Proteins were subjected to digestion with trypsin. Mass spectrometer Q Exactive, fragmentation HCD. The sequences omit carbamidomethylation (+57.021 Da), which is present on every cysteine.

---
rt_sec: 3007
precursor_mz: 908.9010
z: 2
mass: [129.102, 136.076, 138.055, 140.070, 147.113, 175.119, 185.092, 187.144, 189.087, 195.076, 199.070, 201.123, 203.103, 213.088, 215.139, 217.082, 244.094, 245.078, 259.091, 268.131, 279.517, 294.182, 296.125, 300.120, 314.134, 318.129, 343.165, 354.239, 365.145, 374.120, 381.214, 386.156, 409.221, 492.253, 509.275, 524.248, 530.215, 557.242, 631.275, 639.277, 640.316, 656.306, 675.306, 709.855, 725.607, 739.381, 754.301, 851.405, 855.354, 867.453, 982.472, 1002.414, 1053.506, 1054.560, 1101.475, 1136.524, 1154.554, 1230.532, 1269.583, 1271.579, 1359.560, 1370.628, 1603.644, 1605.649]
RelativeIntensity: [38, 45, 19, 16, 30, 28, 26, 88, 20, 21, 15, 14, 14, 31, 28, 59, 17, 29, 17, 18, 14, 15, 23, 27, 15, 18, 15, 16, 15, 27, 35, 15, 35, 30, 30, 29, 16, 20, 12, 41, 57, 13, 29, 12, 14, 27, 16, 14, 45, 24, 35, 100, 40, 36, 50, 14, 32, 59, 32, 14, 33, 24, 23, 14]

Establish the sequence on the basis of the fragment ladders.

With m/z 908.9010 and charge 2+, the precursor has a neutral mass of 1815.787 Da.

y series from the C-terminal end, starting value H2O + H+ (19.018):
y1 147.113: +128.095 = K
y2 294.182: +147.069 = F
y3 381.214: +87.032 = S
y4 509.275: +128.061 = Q
y5 640.316: +131.041 = M
y6 739.381: +99.065 = V
y7 867.453: +128.072 = Q
y8 982.472: +115.019 = D
y9 1053.506: +71.034 = A
y10 1154.554: +101.048 = T
y11 1269.583: +115.029 = D
y12 1370.628: +101.045 = T
Interval from the last y ion to the full peptide (MH+): 446.17 = a gap (residues unknown)

These steps get as far as (446.17 Da)TDTADQVMQSFK, leaving the gaps open.

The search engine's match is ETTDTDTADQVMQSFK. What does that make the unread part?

- ETTD: calculated 446.165, observed 446.17
Its calculated mass is 1815.783 Da, and the precursor gives 1815.787.

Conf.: 99%
Identified fragments: 129.102 y1-H2O; 147.113 y1; 203.103 a2; 213.088 b2-H2O; 294.182 y2; 300.120 int TTD-H2O; 314.134 b3-H2O; 318.129 int TTD; 343.165 int DQV; 381.214 y3; 492.253 y4-NH3; 509.275 y4; 530.215 b5-H2O; 640.316 y5; 739.381 y6; 867.453 y7; 982.472 y8; 1053.506 y9; 1154.554 y10; 1269.583 y11; 1370.628 y12